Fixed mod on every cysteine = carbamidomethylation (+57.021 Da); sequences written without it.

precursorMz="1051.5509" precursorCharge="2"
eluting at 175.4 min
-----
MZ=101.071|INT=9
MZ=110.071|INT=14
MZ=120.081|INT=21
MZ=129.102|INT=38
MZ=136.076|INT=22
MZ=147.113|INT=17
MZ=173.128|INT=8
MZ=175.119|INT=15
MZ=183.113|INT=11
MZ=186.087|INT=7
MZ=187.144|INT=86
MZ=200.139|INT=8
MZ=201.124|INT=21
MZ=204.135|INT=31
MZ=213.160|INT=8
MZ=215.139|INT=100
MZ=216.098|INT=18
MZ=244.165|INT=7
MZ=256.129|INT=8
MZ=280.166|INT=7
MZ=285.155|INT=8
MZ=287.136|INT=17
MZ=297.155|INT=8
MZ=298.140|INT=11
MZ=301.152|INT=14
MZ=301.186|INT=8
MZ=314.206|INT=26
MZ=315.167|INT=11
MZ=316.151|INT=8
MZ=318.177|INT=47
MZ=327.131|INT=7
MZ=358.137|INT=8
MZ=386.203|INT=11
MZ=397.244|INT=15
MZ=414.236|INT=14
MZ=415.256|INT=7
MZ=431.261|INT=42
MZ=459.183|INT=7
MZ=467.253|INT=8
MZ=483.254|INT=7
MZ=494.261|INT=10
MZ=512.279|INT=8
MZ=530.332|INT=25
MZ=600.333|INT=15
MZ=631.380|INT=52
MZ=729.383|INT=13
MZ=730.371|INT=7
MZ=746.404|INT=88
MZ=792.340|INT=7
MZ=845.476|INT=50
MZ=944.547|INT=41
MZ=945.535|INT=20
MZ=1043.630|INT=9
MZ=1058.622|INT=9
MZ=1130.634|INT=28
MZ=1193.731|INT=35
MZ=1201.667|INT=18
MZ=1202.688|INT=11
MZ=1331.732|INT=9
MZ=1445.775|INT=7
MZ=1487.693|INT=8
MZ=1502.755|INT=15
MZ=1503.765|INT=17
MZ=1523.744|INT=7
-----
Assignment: TIVTNAGDEASVVVN[Deamidated]TVLNGK (confident, 99%)
Monoisotopic mass: 2101.0903 Da
Mass error: -1.4 ppm
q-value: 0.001
Protein: Chaperonin GroEL (groEL, Q7WNS4)
Protein's organism: Bordetella bronchiseptica
Neutral mass: 2101.087 Da
Assigned peaks: 129.102 is y1-H2O | 147.113 is y1 | 173.128 is int. VT-CO | 183.113 is int. VT-H2O | 186.087 is int. NA | 187.144 is a2 | 201.124 is int. VT | 204.135 is y2 | 213.160 is int. IV | 215.139 is b2 | 216.098 is int. TN | 285.155 is int. LNG | 287.136 is int. TNA | 297.155 is int. VTN-H2O | 298.140 is int. VN[Deamidated]T-H2O | 301.152 is y3-NH3 | 314.206 is b3 | 315.167 is int. VTN | 316.151 is int. VN[Deamidated]T | 318.177 is y3 | 358.137 is int. NAGD | 386.203 is int. VTNA | 397.244 is b4-H2O | 414.236 is y4-NH3 | 415.256 is b4 | 431.261 is y4 | 512.279 is b5-NH3 | 530.332 is y5 | 600.333 is b6 | 631.380 is y6 | 729.383 is y7-NH3 | 746.404 is y7 | 845.476 is y8 | 944.547 is y9 | 1130.634 is y11 | 1201.667 is y12 | 1502.755 is y15 | 1503.765 is y15 iso1

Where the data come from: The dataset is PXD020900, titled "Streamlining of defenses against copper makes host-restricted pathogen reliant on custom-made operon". The sample was sourced from Bordetella bronchiseptica. Conditions of this sample: material: cells; medium: Stainer-Scholte medium. The peptides come from proteins digested with trypsin. Acquisition was done on Q Exactive.